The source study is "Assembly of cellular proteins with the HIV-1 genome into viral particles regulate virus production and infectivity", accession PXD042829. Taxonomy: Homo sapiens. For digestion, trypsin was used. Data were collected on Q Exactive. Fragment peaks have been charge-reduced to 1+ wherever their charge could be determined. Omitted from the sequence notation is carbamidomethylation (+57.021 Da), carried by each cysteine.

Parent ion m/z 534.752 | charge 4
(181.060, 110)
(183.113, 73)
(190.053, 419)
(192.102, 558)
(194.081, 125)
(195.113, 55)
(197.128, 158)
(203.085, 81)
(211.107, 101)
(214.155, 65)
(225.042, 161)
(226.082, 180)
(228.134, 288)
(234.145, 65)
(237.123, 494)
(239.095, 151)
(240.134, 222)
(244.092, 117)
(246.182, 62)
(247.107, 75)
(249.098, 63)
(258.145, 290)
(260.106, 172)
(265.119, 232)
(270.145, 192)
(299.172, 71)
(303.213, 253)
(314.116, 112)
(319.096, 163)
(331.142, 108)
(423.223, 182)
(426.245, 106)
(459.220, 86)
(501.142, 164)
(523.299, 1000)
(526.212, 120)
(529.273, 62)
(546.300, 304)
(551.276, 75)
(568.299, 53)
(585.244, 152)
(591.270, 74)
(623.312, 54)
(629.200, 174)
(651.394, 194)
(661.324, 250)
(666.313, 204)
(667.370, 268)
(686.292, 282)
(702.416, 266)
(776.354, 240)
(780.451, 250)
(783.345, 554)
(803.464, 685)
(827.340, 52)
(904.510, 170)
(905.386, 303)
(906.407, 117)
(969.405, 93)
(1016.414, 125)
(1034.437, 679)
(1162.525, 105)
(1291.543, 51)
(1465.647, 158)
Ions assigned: y2 = 303.213; y4 = 546.300; y5 = 661.324; y6 = 776.354; y7 = 905.386; y8 = 1034.437; y9 = 1162.525; y12 = 1465.647; b2 = 228.134; b3 = 299.172; y4-NH3 = 529.273; y8-H2O = 1016.414; b2-NH3 = 211.107; internal-QAM = 331.142
Candidate sequences: {"VQAMQISSEKEEDDNEKR": "confident"}
Mods: none
Chemical formula: C85H142N26O36S
Monoisotopic mass: 2134.9801 Da
Cleavages seen: 10 of 17
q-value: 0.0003
Source protein: Protein CDV3 homolog (CDV3, Q9UKY7)
Location: 100-117
Organism: Homo sapiens
Precursor neutral mass: 2134.979 Da